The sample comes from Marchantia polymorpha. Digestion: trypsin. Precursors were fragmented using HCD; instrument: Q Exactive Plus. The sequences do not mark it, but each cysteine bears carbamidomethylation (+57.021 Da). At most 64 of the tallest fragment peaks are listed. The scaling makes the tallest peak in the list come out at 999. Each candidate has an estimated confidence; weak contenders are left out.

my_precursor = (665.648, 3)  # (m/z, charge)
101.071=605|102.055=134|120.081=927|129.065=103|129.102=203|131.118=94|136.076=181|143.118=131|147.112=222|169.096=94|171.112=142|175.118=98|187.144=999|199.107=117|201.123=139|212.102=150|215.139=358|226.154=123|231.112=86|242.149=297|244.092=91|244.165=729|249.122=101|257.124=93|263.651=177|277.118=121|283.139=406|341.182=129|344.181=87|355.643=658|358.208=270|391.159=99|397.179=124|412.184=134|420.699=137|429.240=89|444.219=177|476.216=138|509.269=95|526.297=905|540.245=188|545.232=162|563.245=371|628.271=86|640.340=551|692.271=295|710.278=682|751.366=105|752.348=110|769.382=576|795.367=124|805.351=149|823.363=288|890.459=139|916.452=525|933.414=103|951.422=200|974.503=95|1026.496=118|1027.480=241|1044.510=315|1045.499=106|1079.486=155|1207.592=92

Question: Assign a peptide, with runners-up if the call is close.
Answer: TPNSYM[Oxidation]LQQFENPANPK
Certainty: confident

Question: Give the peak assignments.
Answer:
147.112  y1 +K
244.165  y2 +P
358.208  y3 +N
429.240  y4 +A
526.297  y5 +P
263.651  y5(2+)
640.340  y6 +N
769.382  y7 +E
916.452  y8 +F
1044.510  y9 +Q
199.107  b2 +TP
563.245  b5 +NSY
710.278  b6 +M[Oxidation]
823.363  b7 +L
951.422  b8 +Q
1079.486  b9 +Q
129.102  y1-H2O
226.154  y2-H2O
341.182  y3-NH3
509.269  y5-NH3
751.366  y7-H2O
1026.496  y9-H2O
1027.480  y9-NH3
545.232  b5-H2O
692.271  b6-H2O
805.351  b7-H2O
933.414  b8-H2O
171.112  a2
795.367  a7
169.096  int. PA
212.102  int. PN
242.149  int. LQ
244.092  int. EN
249.122  int. FE-CO
257.124  int. QQ
277.118  int. FE
283.139  int. NPA
391.159  int. FEN
397.179  int. NPAN
412.184  int. ENPA
101.071  Imm-Q
102.055  Imm-E
120.081  Imm-F
136.076  Imm-Y

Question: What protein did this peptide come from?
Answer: Cysteine synthase (AXG93_4510s1100, A0A176WGR1), residues 321 to 337.

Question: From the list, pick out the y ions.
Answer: y1, y2, y3, y4, y5, y6, y7, y8 and y9.

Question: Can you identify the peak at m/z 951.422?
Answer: The signal at m/z 951.422 is annotated b8: the first 8 residues (TPNSYMLQ), charge 1+.

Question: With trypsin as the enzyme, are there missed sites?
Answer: Zero.